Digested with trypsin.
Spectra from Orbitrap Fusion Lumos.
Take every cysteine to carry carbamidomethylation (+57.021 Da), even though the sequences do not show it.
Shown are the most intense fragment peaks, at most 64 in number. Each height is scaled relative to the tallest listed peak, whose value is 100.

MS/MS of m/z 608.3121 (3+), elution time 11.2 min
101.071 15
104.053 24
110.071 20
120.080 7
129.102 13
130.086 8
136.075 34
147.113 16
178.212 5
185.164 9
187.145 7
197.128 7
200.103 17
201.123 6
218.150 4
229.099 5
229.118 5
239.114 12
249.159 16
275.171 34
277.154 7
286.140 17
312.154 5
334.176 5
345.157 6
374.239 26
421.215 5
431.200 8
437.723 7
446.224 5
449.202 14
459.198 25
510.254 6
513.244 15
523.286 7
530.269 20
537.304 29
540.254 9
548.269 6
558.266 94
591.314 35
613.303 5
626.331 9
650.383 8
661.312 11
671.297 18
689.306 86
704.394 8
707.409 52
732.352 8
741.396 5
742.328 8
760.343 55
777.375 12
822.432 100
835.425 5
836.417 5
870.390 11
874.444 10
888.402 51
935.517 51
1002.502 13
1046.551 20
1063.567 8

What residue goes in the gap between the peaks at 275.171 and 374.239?
They sit 99.068 apart, and that matches valine (V) (residue mass 99.068).

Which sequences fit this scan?
HTGYVMAQIDGLYVGAK
Confidence in the match: very high, 99%
Runners-up: -

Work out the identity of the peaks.
822.43 y8, 558.27 b5, 689.31 b6, 760.34 b7, 707.41 y7, 935.52 y9, 888.40 b8, 275.17 y3, 136.08 imm Y, 537.30 y5, 374.24 y4, 459.20 b4, 104.05 imm M, 110.07 imm H, 1046.55 y10-NH3, 530.27 a5, 671.30 b6-H2O, 286.14 int. IDG, 200.10 int. AQ, 147.11 y1, 249.16 int. LY-CO, 101.07 imm Q, 449.20 int. DGLY, 129.10 y1-H2O, 239.11 b2, 870.39 b8-H2O, 661.31 a6, 540.25 b5-H2O, 130.09 y1-NH3, 650.38 y6, 1063.57 y10, 431.20 a4, 732.35 a7, 742.33 b7-H2O, 277.15 int. LY, 523.29 y10-H2O++, 345.16 b6++, 201.12 y2-NH3, 334.18 int. GLY, 229.12 int. ID, 218.15 y2

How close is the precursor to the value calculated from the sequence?
The calculated m/z equals 608.3101; accordingly, the error equals +3.4 ppm.

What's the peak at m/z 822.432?
At m/z 822.432 the ion is y8, which denotes the last 8 residues (DGLYVGAK), charge 1+.

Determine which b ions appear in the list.
b2, b4, b5, b6, b7 and b8.